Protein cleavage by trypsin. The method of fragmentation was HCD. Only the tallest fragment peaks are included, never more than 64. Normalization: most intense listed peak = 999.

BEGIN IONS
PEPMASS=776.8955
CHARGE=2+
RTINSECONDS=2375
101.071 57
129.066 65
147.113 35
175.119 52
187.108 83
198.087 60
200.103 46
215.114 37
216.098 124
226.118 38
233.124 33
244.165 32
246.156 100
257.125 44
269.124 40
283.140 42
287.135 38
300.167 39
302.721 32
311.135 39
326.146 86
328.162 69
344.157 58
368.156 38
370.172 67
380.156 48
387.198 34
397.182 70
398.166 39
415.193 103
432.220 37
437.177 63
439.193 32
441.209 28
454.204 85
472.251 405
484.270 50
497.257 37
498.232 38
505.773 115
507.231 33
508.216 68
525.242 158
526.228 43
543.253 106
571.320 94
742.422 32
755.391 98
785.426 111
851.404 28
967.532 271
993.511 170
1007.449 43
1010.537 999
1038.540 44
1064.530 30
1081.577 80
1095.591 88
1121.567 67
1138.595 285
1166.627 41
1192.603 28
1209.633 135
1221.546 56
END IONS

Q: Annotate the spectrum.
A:
175.12,y1
246.16,y2
472.25,y4
571.32,y5
785.43,y7
1010.54,y9
505.77,y9++
1081.58,y10
1138.60,y11
1209.63,y12
129.07,b2
216.10,b3
344.16,b4
415.19,b5
543.25,b7
993.51,y9-NH3
497.26,y9-NH3++
1121.57,y11-NH3
1192.60,y12-NH3
198.09,b3-H2O
326.15,b4-H2O
397.18,b5-H2O
398.17,b5-NH3
454.20,b6-H2O
525.24,b7-H2O
526.23,b7-NH3
101.07,a2
387.20,a5
200.10,int. QA
215.11,int. GR[+0.9840]
226.12,int. PQ
257.13,int. QAG
269.12,int. ASQ-H2O
283.14,int. PQG
287.14,int. ASQ
328.16,int. QAGA

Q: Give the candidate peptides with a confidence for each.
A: GASQAGAPQGR[+0.9840]VPEAR
Confidence: probable, 95%
Alternatives: GASQAGAPQ[+0.9840]GRVPEAR (unlikely, 5%)

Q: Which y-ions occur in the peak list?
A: y1, y2, y4, y5, y7, y9, y10, y11 and y12.

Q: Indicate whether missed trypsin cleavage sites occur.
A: No missed sites.